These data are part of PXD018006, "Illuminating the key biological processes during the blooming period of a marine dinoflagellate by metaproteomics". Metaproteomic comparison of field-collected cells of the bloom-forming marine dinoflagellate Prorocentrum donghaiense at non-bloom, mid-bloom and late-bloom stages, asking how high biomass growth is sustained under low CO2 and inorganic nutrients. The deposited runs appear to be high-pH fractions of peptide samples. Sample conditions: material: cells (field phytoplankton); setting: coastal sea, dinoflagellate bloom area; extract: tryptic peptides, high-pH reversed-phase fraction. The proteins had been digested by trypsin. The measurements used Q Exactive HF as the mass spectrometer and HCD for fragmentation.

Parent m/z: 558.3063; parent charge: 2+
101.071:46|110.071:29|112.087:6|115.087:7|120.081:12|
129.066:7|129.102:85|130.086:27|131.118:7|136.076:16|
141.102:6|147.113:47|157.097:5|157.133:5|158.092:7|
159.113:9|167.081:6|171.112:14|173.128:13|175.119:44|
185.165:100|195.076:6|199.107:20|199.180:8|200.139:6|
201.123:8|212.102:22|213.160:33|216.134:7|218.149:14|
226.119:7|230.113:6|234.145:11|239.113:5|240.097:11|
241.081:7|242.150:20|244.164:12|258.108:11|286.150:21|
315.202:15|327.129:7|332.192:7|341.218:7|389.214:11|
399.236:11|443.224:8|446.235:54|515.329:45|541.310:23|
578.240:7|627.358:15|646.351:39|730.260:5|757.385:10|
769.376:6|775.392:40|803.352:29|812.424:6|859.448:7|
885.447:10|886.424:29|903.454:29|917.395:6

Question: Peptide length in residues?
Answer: 11 residues.

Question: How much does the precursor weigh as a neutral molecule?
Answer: The value is 1114.598 Da, the product of (m/z − 1.00728) and 2.

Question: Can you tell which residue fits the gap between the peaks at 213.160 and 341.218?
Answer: The gap is 128.058, which matches glutamine (Q), residue mass 128.059.

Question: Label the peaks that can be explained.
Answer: 147.11 y1 +K, 218.15 y2 +A, 332.19 y3 +N, 389.21 y4 +G, 446.24 y5 +G, 646.35 y7 +SL, 775.39 y8 +E, 903.45 y9 +Q, 213.16 b2 +VL, 341.22 b3 +Q, 129.10 y1-H2O, 130.09 y1-NH3, 200.14 y2-H2O, 201.12 y2-NH3, 757.39 y8-H2O, 885.45 y9-H2O, 886.42 y9-NH3, 443.22 y9-H2O 2+, 185.17 a2, 171.11 internal LG, 230.11 internal QE-CO, 240.10 internal QE-H2O, 242.15 internal LQ, 258.11 internal QE, 101.07 Q immonium

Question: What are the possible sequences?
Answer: VLQESLGGNAK
Conf.: confident, 99%
Also possible: none